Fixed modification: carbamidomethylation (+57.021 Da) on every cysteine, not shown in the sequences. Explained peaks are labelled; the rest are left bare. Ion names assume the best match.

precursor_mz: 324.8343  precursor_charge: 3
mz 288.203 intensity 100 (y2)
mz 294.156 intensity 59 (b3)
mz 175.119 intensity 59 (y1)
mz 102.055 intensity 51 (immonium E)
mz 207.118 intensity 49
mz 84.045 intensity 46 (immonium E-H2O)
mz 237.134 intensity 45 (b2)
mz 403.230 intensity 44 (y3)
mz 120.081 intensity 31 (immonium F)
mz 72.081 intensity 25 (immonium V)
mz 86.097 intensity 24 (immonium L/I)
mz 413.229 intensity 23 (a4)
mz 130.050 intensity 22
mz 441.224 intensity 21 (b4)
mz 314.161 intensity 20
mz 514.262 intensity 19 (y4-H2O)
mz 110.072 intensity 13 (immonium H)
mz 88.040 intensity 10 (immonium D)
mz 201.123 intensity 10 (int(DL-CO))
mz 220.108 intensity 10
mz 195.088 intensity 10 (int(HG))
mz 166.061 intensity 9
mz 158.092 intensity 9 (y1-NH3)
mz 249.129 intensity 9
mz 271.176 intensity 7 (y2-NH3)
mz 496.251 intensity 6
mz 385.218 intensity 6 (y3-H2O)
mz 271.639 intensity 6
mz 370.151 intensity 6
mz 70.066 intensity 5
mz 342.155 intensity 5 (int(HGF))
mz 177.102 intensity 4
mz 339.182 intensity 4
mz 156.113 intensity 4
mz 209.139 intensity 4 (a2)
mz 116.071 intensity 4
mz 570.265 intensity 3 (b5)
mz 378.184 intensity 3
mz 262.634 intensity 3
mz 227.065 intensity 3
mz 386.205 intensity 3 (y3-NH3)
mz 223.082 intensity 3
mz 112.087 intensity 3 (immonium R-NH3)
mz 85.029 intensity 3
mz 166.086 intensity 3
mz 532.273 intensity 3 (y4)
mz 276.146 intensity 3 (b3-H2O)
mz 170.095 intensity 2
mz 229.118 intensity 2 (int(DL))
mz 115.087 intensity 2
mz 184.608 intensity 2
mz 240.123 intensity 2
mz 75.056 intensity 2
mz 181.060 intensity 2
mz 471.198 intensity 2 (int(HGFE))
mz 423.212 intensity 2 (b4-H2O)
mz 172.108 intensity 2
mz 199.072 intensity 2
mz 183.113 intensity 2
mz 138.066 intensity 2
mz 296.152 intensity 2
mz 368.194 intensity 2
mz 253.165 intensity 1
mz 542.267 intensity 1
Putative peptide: VHGFEDLR (0.99)
Elemental formula: C43H65N13O13
Calculated monoisotopic mass: 971.4825 Da
Precursor mass error: -1.4 ppm
Backbone bonds with an ion: 6 of 7
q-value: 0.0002
From protein: Outer membrane protein (PBR_0332, D8DXY3)
Protein positions: 469-476
Organism: Segatella baroniae
Observed mass: 971.481 Da
Order not fixed by the main ion series: V1-H2

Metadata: This sample is of Segatella baroniae B14 origin. Recorded for this sample: strain: B14; material: cells; medium: M2-B. The digestion used trypsin. Instrument: Q Exactive HF; fragmentation: HCD.